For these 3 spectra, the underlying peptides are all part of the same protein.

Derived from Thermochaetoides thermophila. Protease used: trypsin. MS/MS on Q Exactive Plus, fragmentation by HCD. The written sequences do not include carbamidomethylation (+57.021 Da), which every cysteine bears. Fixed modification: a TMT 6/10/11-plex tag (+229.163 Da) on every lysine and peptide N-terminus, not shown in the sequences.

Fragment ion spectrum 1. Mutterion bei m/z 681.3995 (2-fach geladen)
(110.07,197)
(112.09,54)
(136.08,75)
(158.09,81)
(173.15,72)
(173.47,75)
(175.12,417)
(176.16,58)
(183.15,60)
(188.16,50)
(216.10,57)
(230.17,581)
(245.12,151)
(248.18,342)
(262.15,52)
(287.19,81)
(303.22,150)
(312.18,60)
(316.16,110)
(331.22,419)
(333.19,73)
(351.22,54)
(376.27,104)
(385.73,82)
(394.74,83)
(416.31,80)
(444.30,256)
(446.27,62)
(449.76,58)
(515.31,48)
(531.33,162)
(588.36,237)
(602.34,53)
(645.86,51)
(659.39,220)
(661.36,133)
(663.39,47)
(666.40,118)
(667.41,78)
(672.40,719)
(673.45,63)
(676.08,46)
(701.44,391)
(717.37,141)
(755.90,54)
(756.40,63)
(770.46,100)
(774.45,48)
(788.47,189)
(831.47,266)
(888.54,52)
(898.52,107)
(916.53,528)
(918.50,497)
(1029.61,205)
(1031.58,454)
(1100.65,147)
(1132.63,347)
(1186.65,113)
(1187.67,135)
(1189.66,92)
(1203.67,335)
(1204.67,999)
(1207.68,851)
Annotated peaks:
175.12  y1 +R
262.15  y2 +S
333.19  y3 +A
446.27  y4 +L
661.36  y6 +SQ
774.45  y7 +L
831.47  y8 +G
918.50  y9 +S
1031.58  y10 +L
331.22  b1 +T
444.30  b2 +L
531.33  b3 +S
588.36  b4 +G
701.44  b5 +L
788.47  b6 +S
916.53  b7 +Q
1029.61  b8 +L
1100.65  b9 +A
158.09  y1-17
245.12  y2-17
316.16  y3-17
770.46  b6-18
898.52  b7-18
303.22  a1
416.31  a2
673.45  a5
888.54  a7
672.40  precursor-18(2+)
216.10  internal-SQ
112.09  imm R-17
230.17  intact tag
Likeliest peptide: TLSGLSQLASR
Match confidence: 0.99

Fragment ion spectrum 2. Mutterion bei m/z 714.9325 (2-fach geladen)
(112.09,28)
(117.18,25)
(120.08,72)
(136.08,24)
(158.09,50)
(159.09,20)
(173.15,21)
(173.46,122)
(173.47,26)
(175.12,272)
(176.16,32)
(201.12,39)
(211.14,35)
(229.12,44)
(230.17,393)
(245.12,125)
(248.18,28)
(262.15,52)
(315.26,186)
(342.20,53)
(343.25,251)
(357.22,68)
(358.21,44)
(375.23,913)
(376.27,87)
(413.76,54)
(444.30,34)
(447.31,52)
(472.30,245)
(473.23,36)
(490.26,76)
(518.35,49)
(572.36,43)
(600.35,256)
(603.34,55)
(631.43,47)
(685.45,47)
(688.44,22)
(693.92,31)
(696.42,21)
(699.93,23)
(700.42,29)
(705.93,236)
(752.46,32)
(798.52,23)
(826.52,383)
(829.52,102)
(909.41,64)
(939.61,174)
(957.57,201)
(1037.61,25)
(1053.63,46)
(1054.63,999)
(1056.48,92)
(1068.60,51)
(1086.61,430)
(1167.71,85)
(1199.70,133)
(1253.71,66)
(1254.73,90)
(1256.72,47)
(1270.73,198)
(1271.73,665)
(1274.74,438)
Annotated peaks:
175.12  y1 +R
262.15  y2 +S
375.23  y3 +I
490.26  y4 +D
603.34  y5 +L
829.52  y7 +LL
957.57  y8 +Q
1086.61  y9 +E
343.25  b1 +I
472.30  b2 +E
600.35  b3 +Q
826.52  b5 +LL
939.61  b6 +L
1054.63  b7 +D
1167.71  b8 +I
158.09  y1-17
245.12  y2-17
357.22  y3-18
358.21  y3-17
473.23  y4-17
1068.60  y9-18
1037.61  b7-17
315.26  a1
444.30  a2
572.36  a3
798.52  a5
705.93  precursor-18(2+)
201.12  internal-IS
229.12  internal-LD
342.20  internal-LLD
112.09  imm R-17
230.17  intact tag
Likeliest peptide: IEQLLLDISR
Match confidence: 0.99

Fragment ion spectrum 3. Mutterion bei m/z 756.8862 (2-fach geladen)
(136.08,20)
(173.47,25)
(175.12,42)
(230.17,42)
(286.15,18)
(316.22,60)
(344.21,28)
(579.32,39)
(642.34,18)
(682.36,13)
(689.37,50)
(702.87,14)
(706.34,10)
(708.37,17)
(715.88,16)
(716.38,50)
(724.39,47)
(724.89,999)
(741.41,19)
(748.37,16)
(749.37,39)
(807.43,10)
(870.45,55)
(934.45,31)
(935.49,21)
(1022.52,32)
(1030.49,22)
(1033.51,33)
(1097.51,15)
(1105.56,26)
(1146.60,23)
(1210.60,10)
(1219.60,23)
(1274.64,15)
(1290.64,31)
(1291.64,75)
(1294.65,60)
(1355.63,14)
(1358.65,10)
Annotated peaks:
175.12  y1 +R
579.32  y4 +YIQ
708.37  y5 +E
807.43  y6 +V
935.49  y7 +Q
1022.52  y8 +S
344.21  b1 +N
706.34  b4 +M[Oxidation]SQ
934.45  b6 +VE
1097.51  b7 +Y
1210.60  b8 +I
286.15  y2-17
1105.56  y9-64
642.34  b4-64
741.41  b5-64
870.45  b6-64
1033.51  b7-64
1146.60  b8-64
316.22  a1
724.89  precursor-64(2+)
748.37  precursor-17(2+)
136.08  imm Y
230.17  intact tag
Likeliest peptide: NM[Oxidation]SQVEYIQR
Match confidence: 0.99

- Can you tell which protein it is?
  EDC4-like protein pdc1 beta-propeller domain-containing protein (CTHT_0007720, G0RYS4, Chaetomium thermophilum).